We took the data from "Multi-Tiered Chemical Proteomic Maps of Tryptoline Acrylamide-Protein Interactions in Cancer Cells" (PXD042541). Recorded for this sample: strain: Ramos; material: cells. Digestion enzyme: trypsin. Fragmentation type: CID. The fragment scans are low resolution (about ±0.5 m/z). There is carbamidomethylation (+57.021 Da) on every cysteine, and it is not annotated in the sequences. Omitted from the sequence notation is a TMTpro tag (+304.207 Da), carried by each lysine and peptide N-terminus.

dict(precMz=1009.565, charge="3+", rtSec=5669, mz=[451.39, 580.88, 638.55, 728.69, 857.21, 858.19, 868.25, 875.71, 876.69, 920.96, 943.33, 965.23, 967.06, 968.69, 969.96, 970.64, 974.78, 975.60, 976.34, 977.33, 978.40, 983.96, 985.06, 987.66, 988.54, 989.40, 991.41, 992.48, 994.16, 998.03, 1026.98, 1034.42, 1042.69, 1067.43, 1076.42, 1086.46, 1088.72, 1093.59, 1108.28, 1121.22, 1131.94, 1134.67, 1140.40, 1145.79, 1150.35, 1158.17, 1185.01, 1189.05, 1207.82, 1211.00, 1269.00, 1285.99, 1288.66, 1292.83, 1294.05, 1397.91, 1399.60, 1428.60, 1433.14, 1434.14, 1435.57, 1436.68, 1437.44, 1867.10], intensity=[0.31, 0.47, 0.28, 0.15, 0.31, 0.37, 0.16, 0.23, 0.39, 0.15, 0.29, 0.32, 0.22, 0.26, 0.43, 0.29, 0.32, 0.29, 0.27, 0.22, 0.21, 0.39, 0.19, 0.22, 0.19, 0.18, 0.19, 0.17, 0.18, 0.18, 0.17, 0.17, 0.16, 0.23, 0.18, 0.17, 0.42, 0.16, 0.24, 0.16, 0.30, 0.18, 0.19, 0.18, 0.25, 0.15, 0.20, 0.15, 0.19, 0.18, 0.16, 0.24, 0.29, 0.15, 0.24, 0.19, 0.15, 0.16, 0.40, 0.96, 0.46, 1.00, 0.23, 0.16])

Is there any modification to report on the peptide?
No, none.

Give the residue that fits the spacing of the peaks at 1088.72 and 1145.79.
The residue matching the gap of 57.07 is glycine (G), residue mass 57.02.

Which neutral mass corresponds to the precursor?
The m/z less the proton mass (1.00728), all multiplied by 3, is 3025.673 Da.

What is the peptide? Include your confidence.
SVEQQVIGFSGLSDDKNYK
Confidence: 99%
Close rivals: none in contention

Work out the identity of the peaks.
580.88,y4(2+)
969.96,y12(2+)
1088.72,b7
876.69,b14(2+)
451.39,y1
1288.66,b18(2+)
1150.35,b16(2+)
1140.40,y15(2+)
1076.42,y14(2+)
1145.79,b8
1026.98,y13(2+)
868.25,y10(2+)
1867.10,b15
1269.00,y17(2+)
1292.83,b9

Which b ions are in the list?
b7, b8, b9, b14, b15, b16 and b18.

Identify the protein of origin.
BAG family molecular chaperone regulator 5 (BAG5, Q9UL15), residues 22 to 40.

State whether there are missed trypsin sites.
Yes, 1; the enzyme did not cut after K16.

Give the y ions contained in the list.
y1, y4, y10, y12, y13, y14, y15 and y17.